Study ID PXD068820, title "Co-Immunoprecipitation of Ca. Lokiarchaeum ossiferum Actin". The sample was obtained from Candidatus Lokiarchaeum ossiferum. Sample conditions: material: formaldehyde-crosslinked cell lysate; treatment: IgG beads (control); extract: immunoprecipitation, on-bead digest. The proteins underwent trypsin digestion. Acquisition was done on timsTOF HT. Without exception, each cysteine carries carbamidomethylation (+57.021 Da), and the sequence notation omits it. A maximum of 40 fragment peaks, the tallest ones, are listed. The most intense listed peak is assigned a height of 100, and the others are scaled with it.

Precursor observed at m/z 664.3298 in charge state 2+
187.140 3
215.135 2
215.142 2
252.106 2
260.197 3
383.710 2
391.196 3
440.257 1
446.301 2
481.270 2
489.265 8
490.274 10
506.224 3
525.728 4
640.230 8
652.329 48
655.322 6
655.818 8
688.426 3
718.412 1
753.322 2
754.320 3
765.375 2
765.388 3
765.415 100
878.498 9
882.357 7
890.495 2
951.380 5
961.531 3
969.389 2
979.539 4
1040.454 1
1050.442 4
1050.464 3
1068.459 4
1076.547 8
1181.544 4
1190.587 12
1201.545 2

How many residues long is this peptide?
12 amino acid residues.

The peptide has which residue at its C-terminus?
Lysine, i.e. K.

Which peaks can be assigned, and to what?
260.197 (y2); 446.301 (y4); 688.426 (y6); 890.495 (y8); 961.531 (y9); 481.270 (y9²⁺); 1076.547 (y10); 1190.587 (y11); 252.106 (b2); 640.230 (b6); 753.322 (b7); 882.357 (b8); 969.389 (b9); 1068.459 (b10); 1181.544 (b11); 951.380 (b9-H2O); 1050.442 (b10-H2O); 525.728 (b10-H2O²⁺); 655.322 (parent-H2O²⁺); 655.818 (parent-NH3²⁺)

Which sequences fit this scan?
HNDASDLESVLK (prob. 0.99)